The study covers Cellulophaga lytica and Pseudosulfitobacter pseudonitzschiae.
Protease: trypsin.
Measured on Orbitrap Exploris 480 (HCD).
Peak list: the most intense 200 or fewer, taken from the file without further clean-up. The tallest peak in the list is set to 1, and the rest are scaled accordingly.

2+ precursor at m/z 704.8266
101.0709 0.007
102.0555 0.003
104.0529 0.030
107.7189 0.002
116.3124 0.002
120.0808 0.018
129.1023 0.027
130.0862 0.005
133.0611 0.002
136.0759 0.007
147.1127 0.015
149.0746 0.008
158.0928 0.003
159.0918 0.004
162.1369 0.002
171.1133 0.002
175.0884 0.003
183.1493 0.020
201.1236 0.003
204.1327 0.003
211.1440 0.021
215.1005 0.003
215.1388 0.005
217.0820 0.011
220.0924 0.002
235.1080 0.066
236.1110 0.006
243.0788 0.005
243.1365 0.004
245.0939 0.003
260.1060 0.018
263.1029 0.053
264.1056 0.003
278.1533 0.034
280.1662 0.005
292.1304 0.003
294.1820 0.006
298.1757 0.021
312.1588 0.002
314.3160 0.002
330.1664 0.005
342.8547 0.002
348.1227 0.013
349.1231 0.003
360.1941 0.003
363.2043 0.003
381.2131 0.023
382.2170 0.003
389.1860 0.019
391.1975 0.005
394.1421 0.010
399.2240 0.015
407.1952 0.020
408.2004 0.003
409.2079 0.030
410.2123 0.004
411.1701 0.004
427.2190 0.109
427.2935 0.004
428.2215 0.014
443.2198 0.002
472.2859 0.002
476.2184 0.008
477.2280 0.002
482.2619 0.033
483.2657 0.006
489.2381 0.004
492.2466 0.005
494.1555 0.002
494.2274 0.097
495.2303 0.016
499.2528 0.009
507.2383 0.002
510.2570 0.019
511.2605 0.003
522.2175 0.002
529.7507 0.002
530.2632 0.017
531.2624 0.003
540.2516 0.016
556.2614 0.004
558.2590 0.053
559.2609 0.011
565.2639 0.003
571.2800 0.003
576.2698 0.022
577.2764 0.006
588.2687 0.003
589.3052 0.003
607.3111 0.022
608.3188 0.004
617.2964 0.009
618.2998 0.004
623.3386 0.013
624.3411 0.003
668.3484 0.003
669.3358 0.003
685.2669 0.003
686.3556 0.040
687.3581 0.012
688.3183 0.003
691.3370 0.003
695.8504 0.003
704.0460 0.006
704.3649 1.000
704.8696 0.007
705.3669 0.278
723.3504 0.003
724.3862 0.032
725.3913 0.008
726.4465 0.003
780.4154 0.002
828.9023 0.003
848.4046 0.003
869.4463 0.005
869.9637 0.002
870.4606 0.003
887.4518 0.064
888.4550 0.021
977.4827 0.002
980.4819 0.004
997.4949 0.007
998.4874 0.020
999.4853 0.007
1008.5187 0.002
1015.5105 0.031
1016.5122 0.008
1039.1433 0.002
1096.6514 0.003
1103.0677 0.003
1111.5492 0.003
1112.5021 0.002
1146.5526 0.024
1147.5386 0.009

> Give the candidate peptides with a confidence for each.
- DFMQYTIESFK, probability 99%

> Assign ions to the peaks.
101.0709 imm. Q
102.0555 imm. E
104.0529 imm. M
120.0808 imm. F
129.1023 y1-H2O
130.0862 y1-NH3
136.0759 imm. Y
147.1127 y1
235.1080 a2
236.1110 a2+i
245.0939 b2-H2O
263.1029 b2
264.1056 b2+i
294.1820 y2
330.1664 int IES
363.2043 y3-H2O
381.2131 y3
382.2170 y3+i
394.1421 b3
492.2466 y4-H2O
499.2528 y8-H2O^2
510.2570 y4
511.2605 y4+i
565.2639 y9-NH3^2
623.3386 y5
624.3411 y5+i
685.2669 b5
724.3862 y6
725.3913 y6+i
869.4463 y7-H2O
887.4518 y7
888.4550 y7+i
997.4949 y8-H2O
998.4874 y8-NH3
999.4853 y8-NH3+i
1015.5105 y8
1016.5122 y8+i
1146.5526 y9

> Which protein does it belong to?
histidine kinase (Celly_1239, F0RGN8, Cellulophaga lytica), residues 109 to 119.